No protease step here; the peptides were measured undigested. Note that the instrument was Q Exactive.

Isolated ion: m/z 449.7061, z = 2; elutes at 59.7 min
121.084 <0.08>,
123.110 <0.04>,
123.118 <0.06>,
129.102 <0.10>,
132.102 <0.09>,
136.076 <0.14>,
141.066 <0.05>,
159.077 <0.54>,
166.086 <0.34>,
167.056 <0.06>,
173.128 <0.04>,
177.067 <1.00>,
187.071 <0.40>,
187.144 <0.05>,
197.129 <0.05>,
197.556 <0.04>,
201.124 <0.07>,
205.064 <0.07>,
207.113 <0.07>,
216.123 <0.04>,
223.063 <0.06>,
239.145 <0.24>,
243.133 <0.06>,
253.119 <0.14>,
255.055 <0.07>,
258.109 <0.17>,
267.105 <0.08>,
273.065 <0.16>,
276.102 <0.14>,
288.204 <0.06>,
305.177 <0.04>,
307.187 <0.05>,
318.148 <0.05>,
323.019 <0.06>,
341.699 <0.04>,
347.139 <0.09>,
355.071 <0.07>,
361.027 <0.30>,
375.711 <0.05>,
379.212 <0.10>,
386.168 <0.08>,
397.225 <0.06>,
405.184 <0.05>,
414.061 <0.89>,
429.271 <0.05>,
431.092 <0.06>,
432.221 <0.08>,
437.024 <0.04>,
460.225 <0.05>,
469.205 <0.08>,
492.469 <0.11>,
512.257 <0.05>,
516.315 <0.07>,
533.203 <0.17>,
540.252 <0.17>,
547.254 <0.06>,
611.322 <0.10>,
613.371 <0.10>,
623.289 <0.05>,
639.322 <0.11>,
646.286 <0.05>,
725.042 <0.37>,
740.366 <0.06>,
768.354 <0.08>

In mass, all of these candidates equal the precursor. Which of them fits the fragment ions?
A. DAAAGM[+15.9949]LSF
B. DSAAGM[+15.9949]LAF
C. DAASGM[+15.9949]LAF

Candidate A: DAAAGM[+15.9949]LSF.

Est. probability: 0.99
Fragment ions: 159.077 a2, 166.086 y1, 187.071 b2, 253.119 y2, 258.109 b3, 276.102 int(AGM[+15.9949]), 318.148 int(GM[+15.9949]L), 347.139 int(AAGM[+15.9949]), 386.168 b5, 405.184 int(GM[+15.9949]LS), 469.205 b6-CH4SO, 533.203 b6, 623.289 y6-H2O, 646.286 b7